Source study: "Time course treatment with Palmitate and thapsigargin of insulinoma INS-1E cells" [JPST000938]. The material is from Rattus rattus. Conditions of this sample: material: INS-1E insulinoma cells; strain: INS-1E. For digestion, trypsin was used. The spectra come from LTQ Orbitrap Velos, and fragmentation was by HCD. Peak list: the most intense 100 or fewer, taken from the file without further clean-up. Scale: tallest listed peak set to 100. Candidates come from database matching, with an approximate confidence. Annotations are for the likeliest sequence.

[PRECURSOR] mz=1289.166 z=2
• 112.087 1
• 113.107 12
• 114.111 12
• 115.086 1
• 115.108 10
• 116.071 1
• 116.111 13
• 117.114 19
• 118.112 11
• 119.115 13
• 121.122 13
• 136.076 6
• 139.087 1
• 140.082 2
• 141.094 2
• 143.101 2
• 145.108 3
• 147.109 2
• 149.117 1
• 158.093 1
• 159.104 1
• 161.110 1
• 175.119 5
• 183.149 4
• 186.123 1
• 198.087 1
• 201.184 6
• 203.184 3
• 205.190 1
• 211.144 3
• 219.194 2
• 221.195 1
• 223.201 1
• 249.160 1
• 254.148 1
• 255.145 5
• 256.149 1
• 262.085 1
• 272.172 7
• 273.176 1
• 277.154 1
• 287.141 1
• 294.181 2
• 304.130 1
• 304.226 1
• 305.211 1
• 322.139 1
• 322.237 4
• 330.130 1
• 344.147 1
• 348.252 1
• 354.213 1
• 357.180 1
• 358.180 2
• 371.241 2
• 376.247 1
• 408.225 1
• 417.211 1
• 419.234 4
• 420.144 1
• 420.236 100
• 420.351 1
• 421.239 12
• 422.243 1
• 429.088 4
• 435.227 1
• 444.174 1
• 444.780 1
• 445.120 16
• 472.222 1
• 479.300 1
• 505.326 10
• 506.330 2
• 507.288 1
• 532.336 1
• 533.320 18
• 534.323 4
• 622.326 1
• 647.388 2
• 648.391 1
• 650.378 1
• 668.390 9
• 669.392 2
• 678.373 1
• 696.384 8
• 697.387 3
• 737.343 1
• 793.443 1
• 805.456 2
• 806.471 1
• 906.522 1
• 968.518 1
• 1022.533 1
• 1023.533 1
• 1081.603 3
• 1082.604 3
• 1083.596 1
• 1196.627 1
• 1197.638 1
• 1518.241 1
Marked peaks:
y_1	175.119
y_2	272.172
y_3	371.241
y_5	647.388
y_7	805.456
y_8	968.518
y_9	1081.603
y_10	1196.627
b_1	420.236
b_2	533.320
b_3	696.384
b_4	793.443
b_5	906.522
y_1-NH3	158.093
y_2-NH3	255.145
y_3-NH3	354.213
b_3-H2O	678.373
a_2	505.326
a_3	668.390
int(PL-CO)	183.149
int(PL)	211.144
int(LY-CO)	249.160
int(M[+15.9949]N)	262.085
int(LY)	277.154
int(YGT-H2O)	304.130
int(YGT)	322.139
int(VDD)	330.130
int(DDL)	344.147
int(PLM[+15.9949])	358.180
int(LYGT)	435.227
int(NVDD)	444.174
int(PLM[+15.9949]N)	472.222
imm. R-NH3	112.087
imm. Y	136.076
whole tag	305.211
tag reporter	113.107
tag reporter	114.111
tag reporter	115.108
tag reporter	116.111
tag reporter	117.114
tag reporter	118.112
tag reporter	119.115
tag reporter	121.122
y_2-NH3 13C	256.149
y_2 13C	273.176
b_1 13C	421.239
b_1 13C2	422.243
a_2 13C	506.330
b_2 13C	534.323
y_5 13C	648.391
a_3 13C	669.392
b_3 13C	697.387
y_7 13C	806.471
y_9 13C	1082.604
y_9 13C2	1083.596
y_10 13C	1197.638
Hits:
1. [+304.2054]-DLYPLM[+15.9949]NVDDLYGTLYVPR (0.99)
Explained intensity: 81%
Observed mass: 2576.317 Da
Residues the ladder does not order: M6-D9, G13-T14, L15-Y16